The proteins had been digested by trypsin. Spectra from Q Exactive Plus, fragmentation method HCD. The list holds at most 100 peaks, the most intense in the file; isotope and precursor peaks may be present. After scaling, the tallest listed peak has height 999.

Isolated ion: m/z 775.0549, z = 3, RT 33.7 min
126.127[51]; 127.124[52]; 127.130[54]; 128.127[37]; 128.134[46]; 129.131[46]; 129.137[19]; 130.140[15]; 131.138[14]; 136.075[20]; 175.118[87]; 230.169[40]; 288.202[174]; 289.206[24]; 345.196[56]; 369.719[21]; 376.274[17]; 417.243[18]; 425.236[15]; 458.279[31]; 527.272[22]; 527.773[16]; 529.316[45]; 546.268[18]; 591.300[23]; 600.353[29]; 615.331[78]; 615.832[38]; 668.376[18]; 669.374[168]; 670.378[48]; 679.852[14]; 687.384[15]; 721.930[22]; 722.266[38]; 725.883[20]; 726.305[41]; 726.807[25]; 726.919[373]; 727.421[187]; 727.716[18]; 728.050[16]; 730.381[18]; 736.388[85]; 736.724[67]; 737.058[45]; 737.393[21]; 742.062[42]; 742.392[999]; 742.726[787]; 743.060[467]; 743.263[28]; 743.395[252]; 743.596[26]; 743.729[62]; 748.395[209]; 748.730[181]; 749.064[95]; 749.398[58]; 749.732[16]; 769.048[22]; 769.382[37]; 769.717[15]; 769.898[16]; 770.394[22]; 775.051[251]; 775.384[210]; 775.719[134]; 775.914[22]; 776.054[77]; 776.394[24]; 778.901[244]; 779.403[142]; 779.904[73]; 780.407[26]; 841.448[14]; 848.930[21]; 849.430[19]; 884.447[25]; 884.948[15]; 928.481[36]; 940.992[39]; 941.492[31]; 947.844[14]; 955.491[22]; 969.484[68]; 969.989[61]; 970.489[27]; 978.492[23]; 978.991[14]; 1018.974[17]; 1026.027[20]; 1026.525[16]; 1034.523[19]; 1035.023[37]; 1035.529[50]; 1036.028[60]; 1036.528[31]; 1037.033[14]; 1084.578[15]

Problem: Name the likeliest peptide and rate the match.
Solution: (tmt)-DLAAS(ph)PTEGAGVSGVREELR
Confidence in the match: 95%
Competing matches: (tmt)-DLAASPT(ph)EGAGVSGVREELR, probability 5%
The peaks do not settle the modification site.

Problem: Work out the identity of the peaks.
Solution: reporter (126.127), reporter (127.124), reporter (127.130), reporter (128.127), reporter (128.134), reporter (129.131), reporter (129.137), reporter (130.140), reporter (131.138), y1 (175.118), intact tag (230.169), y2 (288.202), y2 iso1 (289.206), b1 (345.196), y3 (417.243), b2 (458.279), b3 (529.316), b4 (600.353), y12++ (615.331), y12++ iso1 (615.832), b5-H3PO4 (669.374), b5-H3PO4 iso1 (670.378), y13++ (679.852), y14++ (730.381), p-H3PO4+++ (742.392), p-H3PO4+++ iso1 (742.726), p-H3PO4+++ iso2 (743.060), p-H3PO4+++ iso3 (743.395), p-H2O+++ (769.048), p-NH3+++ (769.382), p-NH3+++ iso1 (769.717), y15-H2O++ (769.898), y15-H2O++ iso1 (770.394), p+++ (775.051), p+++ iso1 (775.384), p+++ iso2 (775.719), p+++ iso3 (776.054), y15++ (778.901), y15++ iso1 (779.403), y15++ iso2 (779.904), y15++ iso3 (780.407), y7-NH3 (841.448), y17-H3PO4++ (848.930), y17-H3PO4++ iso1 (849.430), y18-H3PO4++ (884.447), y18-H3PO4++ iso1 (884.948), y8-NH3 (928.481), y19-H3PO4++ (940.992), y19-H3PO4++ iso1 (941.492), b18-H3PO4++ (969.484), b18-H3PO4++ iso1 (969.989), b18-H3PO4++ iso2 (970.489), b19-H3PO4++ (1026.027), b19-H3PO4++ iso1 (1026.525), y10-NH3 (1084.578)

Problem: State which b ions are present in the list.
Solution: b1, b2, b3 and b4.

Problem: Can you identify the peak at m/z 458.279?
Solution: The ion observed at m/z 458.279 is b2. It represents the first 2 residues (DL), charge 1+.